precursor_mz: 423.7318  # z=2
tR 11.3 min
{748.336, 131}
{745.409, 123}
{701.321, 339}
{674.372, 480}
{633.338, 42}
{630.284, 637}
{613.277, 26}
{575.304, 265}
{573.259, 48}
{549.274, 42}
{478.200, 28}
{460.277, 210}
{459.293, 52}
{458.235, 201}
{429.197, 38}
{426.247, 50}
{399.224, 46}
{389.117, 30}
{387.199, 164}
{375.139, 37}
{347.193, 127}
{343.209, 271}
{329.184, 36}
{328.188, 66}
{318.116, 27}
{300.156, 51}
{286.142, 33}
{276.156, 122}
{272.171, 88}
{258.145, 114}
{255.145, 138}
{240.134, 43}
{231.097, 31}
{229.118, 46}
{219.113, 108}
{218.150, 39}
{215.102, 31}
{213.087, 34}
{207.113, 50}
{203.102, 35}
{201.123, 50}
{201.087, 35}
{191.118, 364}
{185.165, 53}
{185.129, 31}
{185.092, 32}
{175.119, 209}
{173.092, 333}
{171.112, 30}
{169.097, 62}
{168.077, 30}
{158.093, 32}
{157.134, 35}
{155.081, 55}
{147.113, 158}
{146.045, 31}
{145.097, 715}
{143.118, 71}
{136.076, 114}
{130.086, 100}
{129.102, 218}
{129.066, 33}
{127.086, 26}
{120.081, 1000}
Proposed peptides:
- TAVDLAEK: 0.99
Formula: C36H63N9O14 | Theoretical neutral mass: 845.4494 Da | Error: -0.5 ppm | Bond coverage: 7 of 7 | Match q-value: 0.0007
Ions assigned:
{748.336, 131} "n/a"
{745.409, 123} "y7"
{701.321, 339} "n/a"
{674.372, 480} "y6"
{633.338, 42} "n/a"
{630.284, 637} "n/a"
{613.277, 26} "n/a"
{575.304, 265} "y5"
{573.259, 48} "n/a"
{549.274, 42} "n/a"
{478.200, 28} "n/a"
{460.277, 210} "y4"
{459.293, 52} "n/a"
{458.235, 201} "n/a"
{429.197, 38} "internal-DLAE"
{426.247, 50} "n/a"
{399.224, 46} "internal-AVDL"
{389.117, 30} "n/a"
{387.199, 164} "n/a"
{375.139, 37} "n/a"
{347.193, 127} "y3"
{343.209, 271} "n/a"
{329.184, 36} "y3-H2O"
{328.188, 66} "internal-VDL"
{318.116, 27} "n/a"
{300.156, 51} "internal-DLA"
{286.142, 33} "internal-AVD"
{276.156, 122} "y2"
{272.171, 88} "n/a"
{258.145, 114} "y2-H2O"
{255.145, 138} "n/a"
{240.134, 43} "n/a"
{231.097, 31} "n/a"
{229.118, 46} "n/a"
{219.113, 108} "n/a"
{218.150, 39} "n/a"
{215.102, 31} "n/a"
{213.087, 34} "n/a"
{207.113, 50} "n/a"
{203.102, 35} "n/a"
{201.123, 50} "n/a"
{201.087, 35} "n/a"
{191.118, 364} "n/a"
{185.165, 53} "n/a"
{185.129, 31} "n/a"
{185.092, 32} "n/a"
{175.119, 209} "n/a"
{173.092, 333} "b2"
{171.112, 30} "n/a"
{169.097, 62} "n/a"
{168.077, 30} "n/a"
{158.093, 32} "n/a"
{157.134, 35} "n/a"
{155.081, 55} "b2-H2O"
{147.113, 158} "y1"
{146.045, 31} "n/a"
{145.097, 715} "a2"
{143.118, 71} "n/a"
{136.076, 114} "n/a"
{130.086, 100} "y1-NH3"
{129.102, 218} "y1-H2O"
{129.066, 33} "n/a"
{127.086, 26} "n/a"
{120.081, 1000} "n/a"

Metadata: The digestion used trypsin. Acquisition details: instrument Q Exactive HF, fragmentation HCD.